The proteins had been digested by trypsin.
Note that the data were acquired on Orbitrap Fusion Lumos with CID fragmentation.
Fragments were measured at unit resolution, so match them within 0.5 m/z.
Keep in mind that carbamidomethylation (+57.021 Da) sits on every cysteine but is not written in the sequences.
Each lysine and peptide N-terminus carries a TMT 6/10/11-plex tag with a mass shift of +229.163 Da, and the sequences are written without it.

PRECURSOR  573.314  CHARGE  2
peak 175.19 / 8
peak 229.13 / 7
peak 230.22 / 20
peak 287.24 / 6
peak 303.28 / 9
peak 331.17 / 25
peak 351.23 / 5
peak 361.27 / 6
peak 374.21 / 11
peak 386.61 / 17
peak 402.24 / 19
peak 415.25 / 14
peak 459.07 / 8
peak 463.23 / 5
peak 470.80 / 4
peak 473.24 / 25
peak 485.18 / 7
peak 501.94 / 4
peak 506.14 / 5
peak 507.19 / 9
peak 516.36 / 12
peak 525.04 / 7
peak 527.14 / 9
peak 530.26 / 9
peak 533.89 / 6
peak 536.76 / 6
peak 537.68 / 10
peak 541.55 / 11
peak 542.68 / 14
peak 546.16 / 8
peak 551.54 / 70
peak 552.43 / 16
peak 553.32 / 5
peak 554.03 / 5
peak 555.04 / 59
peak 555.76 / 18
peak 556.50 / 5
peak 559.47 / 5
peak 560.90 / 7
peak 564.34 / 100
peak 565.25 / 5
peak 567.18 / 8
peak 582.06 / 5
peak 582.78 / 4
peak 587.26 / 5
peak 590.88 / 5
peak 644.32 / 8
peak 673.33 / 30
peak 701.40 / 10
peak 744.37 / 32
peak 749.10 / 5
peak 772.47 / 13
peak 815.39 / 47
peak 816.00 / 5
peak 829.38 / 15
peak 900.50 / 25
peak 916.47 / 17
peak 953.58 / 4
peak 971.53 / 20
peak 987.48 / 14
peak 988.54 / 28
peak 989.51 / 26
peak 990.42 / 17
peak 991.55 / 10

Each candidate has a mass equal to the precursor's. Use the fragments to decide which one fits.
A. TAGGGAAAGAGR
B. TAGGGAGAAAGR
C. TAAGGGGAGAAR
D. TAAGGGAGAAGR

The answer is C. Ion matches (b and y): 12 for A, 15 for B, 18 for C and 16 for D.

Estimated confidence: 99%
What each peak is:
mz,ion
564.34,parent-H2O(2+)
815.39,y11
744.37,y10
673.33,y9
473.24,b3
900.50,b10
331.17,b1
971.53,b11
402.24,b2
829.38,b9
772.47,b8
374.21,y4 or a2
701.40,b7
303.28,a1
530.26,b4
175.19,y1
644.32,b6
229.13,y2-NH3
485.18,y6-NH3
587.26,b5
953.58,b11-H2O